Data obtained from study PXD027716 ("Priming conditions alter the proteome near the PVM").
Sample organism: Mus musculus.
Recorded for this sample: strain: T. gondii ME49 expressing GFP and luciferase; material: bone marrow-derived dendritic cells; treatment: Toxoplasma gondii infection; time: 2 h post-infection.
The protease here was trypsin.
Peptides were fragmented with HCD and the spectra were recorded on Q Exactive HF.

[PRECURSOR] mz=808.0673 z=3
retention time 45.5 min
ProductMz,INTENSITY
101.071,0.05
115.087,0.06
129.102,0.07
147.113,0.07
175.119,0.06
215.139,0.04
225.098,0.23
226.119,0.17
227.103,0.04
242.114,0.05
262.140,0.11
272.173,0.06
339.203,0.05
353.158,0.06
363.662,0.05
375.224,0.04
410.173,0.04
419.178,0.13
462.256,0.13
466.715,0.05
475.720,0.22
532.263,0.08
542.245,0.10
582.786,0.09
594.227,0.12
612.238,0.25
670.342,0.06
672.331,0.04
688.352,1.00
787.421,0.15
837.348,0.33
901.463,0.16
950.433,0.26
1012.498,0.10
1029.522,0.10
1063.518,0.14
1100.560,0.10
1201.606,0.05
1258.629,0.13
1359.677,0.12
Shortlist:
- SHQN[Deamidated]GSPQLLTGTAQNVPESLDK (highly likely, 95%)
Modified residues: deamidation on N4
Calculated mass: 2421.1772 Da
Share of listed intensity explained: 95%
Cleavages seen: 17 of 22
Source protein: Nitric oxide synthase, inducible (Nos2, P29477)
Location: 46-68
Observed mass: 2421.180 Da
Order not fixed by the main ion series: S1-H2, N4-S6, P7-Q8, P18-E19
Peak labels: y6 at 688.352, b8 at 837.348, b9 at 950.433, b6 at 612.238, b2 at 225.098, b9++ at 475.720, internal PQ at 226.119, y8 at 901.463, y7 at 787.421, b10 at 1063.518, b8++ at 419.178, y4 at 462.256, y12 at 1258.629, b6-H2O at 594.227, y13 at 1359.677, y2 at 262.140, y9 at 1029.522, y10 at 1100.560, internal PESLD at 542.245, y9-NH3 at 1012.498, b11++ at 582.786, b10++ at 532.263, y1 at 147.113, y1-H2O at 129.102, b3 at 353.158, y6-H2O at 670.342, Imm-Q at 101.071, y11 at 1201.606, internal PQL at 339.203, b9-H2O++ at 466.715, internal GSP at 242.114, y3 at 375.224, internal LT at 215.139, internal PE at 227.103, b8-H2O++ at 410.173